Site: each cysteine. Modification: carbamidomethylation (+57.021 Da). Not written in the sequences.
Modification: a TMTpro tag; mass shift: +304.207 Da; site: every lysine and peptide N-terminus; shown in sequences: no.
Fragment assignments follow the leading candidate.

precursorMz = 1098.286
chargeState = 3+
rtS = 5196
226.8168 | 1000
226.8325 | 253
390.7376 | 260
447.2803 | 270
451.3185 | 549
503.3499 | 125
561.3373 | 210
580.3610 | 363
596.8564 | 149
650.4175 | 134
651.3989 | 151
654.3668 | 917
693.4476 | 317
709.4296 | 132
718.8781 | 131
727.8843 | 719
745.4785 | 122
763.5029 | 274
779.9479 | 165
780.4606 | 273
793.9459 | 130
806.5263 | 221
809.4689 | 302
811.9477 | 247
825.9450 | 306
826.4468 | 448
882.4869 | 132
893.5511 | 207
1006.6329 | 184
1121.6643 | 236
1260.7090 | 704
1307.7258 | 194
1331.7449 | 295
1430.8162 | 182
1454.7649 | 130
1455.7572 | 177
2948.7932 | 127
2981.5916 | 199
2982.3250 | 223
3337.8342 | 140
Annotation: [(451.3185, "y1+ +K"), (580.3610, "y2+ +E"), (693.4476, "y3+ +L"), (806.5263, "y4+ +L"), (1260.7090, "y8+"), (1331.7449, "y9+ +A"), (1430.8162, "y10+ +V"), (709.4296, "b4+"), (780.4606, "b5+ +A"), (390.7376, "b5++"), (893.5511, "b6+ +L"), (447.2803, "b6++"), (1006.6329, "b7+ +I"), (1121.6643, "b8+ +D"), (561.3373, "b8++"), (596.8564, "b9++ +A"), (1307.7258, "b10+ +D"), (654.3668, "b10++"), (1454.7649, "b11+ +M[+15.9949]"), (727.8843, "b11++"), (825.9450, "b13++ +PV"), (882.4869, "b14++ +I"), (718.8781, "b11-H2O++"), (826.4468, "b13++ isotope"), (1455.7572, "b11+ isotope")]
Putative IDs:
1. HGPLALIDADM[+15.9949]PVIVVAPNNELLEK (0.99)
Modified residues: oxidation on M11 | Elemental formula: C136[13C]14H248N32[15N]4O43S | Bond coverage: 17 of 24 | Observed mass: 3291.836 Da

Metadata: Protease used: trypsin. Note that the instrument was Orbitrap Fusion Lumos.